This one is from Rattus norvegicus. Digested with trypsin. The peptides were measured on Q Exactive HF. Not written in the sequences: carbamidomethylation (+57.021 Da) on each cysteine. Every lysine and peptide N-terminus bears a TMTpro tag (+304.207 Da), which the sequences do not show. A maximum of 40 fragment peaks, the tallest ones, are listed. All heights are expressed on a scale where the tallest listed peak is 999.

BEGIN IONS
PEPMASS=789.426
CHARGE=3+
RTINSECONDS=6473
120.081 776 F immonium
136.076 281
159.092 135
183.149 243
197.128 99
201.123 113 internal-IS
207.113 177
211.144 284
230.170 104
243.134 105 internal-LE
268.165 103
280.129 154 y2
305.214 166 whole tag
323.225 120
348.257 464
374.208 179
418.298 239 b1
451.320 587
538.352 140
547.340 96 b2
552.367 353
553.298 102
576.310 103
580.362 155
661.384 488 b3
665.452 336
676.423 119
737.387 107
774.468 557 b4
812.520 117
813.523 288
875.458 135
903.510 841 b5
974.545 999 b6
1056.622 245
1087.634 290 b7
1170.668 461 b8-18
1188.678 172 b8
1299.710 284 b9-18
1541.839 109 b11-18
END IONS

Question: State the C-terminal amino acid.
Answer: The residue is asparagine (N).

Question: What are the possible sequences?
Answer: IENLEALTELEVLDISFN - firm, 99%

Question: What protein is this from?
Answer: Protein phosphatase 1 regulatory subunit 7 (Ppp1r7, Q5HZV9), residues 135 to 152 (other genes whose proteins hold it: 1).

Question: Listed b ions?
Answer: b1, b2, b3, b4, b5, b6, b7 and b8.

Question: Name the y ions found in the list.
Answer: y2.

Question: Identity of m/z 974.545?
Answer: At m/z 974.545 the ion is b6, which denotes the first 6 residues (IENLEA), charge 1+.